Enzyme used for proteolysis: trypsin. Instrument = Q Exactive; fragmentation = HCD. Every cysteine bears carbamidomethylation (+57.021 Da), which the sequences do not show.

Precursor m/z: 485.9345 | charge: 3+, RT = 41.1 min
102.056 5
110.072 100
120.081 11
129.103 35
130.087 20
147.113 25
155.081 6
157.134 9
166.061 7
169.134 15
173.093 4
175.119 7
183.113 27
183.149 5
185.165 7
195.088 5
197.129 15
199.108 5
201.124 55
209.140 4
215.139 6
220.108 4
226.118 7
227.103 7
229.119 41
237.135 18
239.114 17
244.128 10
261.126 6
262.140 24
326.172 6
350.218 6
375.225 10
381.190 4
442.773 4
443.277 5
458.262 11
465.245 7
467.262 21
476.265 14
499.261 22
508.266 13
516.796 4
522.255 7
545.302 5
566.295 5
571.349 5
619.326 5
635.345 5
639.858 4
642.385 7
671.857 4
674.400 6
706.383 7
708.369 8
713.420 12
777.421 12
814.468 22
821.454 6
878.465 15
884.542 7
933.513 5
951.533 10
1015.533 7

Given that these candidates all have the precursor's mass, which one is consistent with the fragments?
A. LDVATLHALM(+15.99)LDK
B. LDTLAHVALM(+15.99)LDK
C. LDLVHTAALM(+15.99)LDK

Option C. Matched b and y ions per candidate: 9 for A, 10 for B and 13 for C.

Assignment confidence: 0.99
Assigned peaks: 110.07 -> immonium H; 129.10 -> y1-18; 130.09 -> y1-17; 147.11 -> y1; 155.08 -> int(TA-18); 173.09 -> int(TA); 201.12 -> a2; 209.14 -> int(VH-28); 229.12 -> b2; 237.14 -> int(VH); 239.11 -> int(HT); 244.13 -> y2-18; 261.13 -> int(LM(+15.99)); 262.14 -> y2; 350.22 -> int(LVH); 375.23 -> y3; 381.19 -> int(HTAA); 458.26 -> y4-64; 465.25 -> int(DLVH); 476.27 -> y9-64^2; 499.26 -> y9-18^2; 508.27 -> y9^2; 522.26 -> y4; 571.35 -> y5-64; 635.35 -> y5; 639.86 -> y12-64^2; 642.39 -> y6-64; 671.86 -> y12^2; 706.38 -> y6; 713.42 -> y7-64; 777.42 -> y7; 814.47 -> y8-64; 821.45 -> b8; 878.47 -> y8; 951.53 -> y9-64; 1015.53 -> y9